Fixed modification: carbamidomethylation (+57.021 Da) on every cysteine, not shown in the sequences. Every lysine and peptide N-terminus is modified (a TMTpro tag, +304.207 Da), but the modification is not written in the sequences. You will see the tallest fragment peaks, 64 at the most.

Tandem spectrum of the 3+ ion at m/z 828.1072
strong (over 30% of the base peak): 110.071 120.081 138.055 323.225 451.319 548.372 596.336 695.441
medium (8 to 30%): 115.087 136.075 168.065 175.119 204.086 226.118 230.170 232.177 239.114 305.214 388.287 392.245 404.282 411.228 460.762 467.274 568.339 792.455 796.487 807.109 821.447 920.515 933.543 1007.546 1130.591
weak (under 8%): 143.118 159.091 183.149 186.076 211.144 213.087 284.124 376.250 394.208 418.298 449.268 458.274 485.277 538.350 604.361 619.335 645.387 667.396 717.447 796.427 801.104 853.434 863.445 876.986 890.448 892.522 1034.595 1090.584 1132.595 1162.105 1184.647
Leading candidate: SGFPQVSM[Oxidation]FFTHTFPK 99%
Chemical formula: C105[13C]14H174N22[15N]4O29S
Share of listed intensity explained: 57%
Bonds covered: 12 of 15
From protein: Histidine-rich glycoprotein (HRG, P04196)
Position in protein: 510-525
Taxon: Homo sapiens
Order not shown by the fragments: P4-Q5, M8-F10
Identified fragments: {"y2": 548.372, "Imm-F": 120.081, "b3": 596.336, "y1": 451.319, "Imm-H": 110.071, "y3": 695.441, "b5": 821.447, "whole tag": 305.214, "y4": 796.487, "b6": 920.515, "b1": 392.245, "a3": 568.339, "internal PQ": 226.118, "b7": 1007.546, "internal TH": 239.114, "y5": 933.543, "y5++": 467.274, "b2": 449.268, "a6": 892.522, "y6": 1034.595, "b8-CH4SO": 1090.584, "y5-H2O++": 458.274}

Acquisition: Sample: Homo sapiens. Protease: trypsin. These are HCD spectra acquired on Orbitrap Exploris 480.